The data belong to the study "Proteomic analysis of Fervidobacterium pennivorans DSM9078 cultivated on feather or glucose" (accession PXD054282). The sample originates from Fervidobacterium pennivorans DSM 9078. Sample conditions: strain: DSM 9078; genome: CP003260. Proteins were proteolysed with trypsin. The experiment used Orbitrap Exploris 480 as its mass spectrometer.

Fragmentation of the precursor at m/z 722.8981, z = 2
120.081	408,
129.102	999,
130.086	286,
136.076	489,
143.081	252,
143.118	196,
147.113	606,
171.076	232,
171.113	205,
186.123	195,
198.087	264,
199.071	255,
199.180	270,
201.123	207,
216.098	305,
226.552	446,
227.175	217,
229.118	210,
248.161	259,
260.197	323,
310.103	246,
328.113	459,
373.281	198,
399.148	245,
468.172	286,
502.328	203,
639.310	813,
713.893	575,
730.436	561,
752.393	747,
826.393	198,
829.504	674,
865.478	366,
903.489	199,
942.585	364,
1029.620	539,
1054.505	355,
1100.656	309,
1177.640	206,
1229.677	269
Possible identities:
#1 QSEASLVEVEILK: high
Mods: none; Molecular formula: C63H109N15O23; Error: -0.3 ppm; Matched intensity: 60%; Bond coverage: 10 of 12; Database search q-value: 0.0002; Neutral mass: 1443.782 Da; Residues whose order the peaks leave open: Q1-S2, E8-V9
Peak labels: y1-H2O (129.102), y1-NH3 (130.086), y1 (147.113), b2-H2O (198.087), b2-NH3 (199.071), IL-CO internal (199.180), SL internal (201.123), b2 (216.098), IL internal (227.175), VE internal (229.118), y2 (260.197), b3-NH3 (328.113), y3 (373.281), b4-NH3 (399.148), y4 (502.328), p-H2O^2+ (713.893), y6 (730.436), b8-H2O (826.393), y7 (829.504), y8 (942.585), y9 (1029.620), b10-H2O (1054.505), y10 (1100.656)